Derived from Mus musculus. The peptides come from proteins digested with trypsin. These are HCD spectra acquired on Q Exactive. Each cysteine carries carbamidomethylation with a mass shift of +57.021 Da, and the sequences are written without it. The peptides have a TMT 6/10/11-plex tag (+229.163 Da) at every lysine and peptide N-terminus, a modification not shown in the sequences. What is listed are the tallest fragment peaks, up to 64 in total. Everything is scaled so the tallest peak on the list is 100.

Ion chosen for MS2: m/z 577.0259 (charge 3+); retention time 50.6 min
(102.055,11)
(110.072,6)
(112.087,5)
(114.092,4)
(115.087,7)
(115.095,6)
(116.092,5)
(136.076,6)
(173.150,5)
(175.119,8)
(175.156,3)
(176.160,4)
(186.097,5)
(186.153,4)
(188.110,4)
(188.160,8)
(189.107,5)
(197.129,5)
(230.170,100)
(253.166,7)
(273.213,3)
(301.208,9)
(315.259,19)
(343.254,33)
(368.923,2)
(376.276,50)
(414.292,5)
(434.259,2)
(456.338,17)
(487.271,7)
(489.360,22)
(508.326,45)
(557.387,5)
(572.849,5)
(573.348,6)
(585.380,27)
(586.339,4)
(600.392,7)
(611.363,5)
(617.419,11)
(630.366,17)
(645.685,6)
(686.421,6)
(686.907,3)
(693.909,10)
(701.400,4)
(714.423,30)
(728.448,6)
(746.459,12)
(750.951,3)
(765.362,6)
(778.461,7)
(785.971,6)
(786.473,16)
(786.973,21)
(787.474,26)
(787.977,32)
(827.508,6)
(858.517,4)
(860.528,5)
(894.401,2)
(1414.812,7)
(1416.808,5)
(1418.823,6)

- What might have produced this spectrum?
  IIEELREQLK [near certain]

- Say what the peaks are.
  m/z 376.276: y1
m/z 489.360: y2
m/z 617.419: y3
m/z 746.459: y4
m/z 508.326: y6(2+)
m/z 572.849: y7(2+)
m/z 693.909: y9(2+)
m/z 343.254: b1
m/z 456.338: b2
m/z 585.380: b3
m/z 714.423: b4
m/z 827.508: b5
m/z 600.392: y3-17
m/z 728.448: y4-18
m/z 315.259: a1
m/z 557.387: a3
m/z 102.055: E immonium
m/z 112.087: R-17 immonium
m/z 230.170: cleaved tag
m/z 573.348: y7(2+)+i

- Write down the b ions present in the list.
  b1, b2, b3, b4 and b5.